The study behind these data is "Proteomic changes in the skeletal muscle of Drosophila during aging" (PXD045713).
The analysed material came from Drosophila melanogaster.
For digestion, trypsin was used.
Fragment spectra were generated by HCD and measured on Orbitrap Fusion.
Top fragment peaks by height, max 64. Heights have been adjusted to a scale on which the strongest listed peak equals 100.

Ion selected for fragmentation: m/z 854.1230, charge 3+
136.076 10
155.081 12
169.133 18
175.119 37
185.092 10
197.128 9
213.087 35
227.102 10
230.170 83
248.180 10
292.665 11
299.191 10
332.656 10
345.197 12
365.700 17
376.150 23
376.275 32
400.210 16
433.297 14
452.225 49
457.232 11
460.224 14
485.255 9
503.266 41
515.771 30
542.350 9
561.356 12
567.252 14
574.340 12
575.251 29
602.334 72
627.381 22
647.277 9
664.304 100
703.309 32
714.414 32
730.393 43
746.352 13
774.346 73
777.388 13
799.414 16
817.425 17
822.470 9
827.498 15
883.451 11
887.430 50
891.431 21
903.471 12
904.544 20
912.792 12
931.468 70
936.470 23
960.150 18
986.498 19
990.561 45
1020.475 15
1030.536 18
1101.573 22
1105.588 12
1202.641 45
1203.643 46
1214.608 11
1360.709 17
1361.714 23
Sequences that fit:
- [TMT6plex]-DGTVQSNVAVGTPDYISPEILR	99%
Modifications: a TMT 6/10/11-plex tag on the N-terminus; Elemental formula: C109[13C]4H183N28[15N]O38; Calculated monoisotopic mass: 2559.3383 Da; Precursor mass error: +3.4 ppm; Bond coverage: 16 of 21; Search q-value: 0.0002; Species: Drosophila melanogaster; Measured neutral mass: 2559.347 Da; Order taken from the database: G2-T3, G11-T12, P18-L21
What each peak is:
tag ion 230.170
b4 602.334
b7 931.468
y10 M+1 1203.643
y10 1202.641
y8 990.561
b5 730.393
b3 503.266
y1 175.119
y6 714.414
internal-PDY 376.150
y12 M+1 1361.714
b9 1101.573
y5 627.381
b8 1030.536
b6 817.425
y12 1360.709
b6-H2O 799.414
y7 827.498
a4 574.340
y9 1105.588
a7 903.471
b1 345.197
immonium Y 136.076
b3-H2O 485.255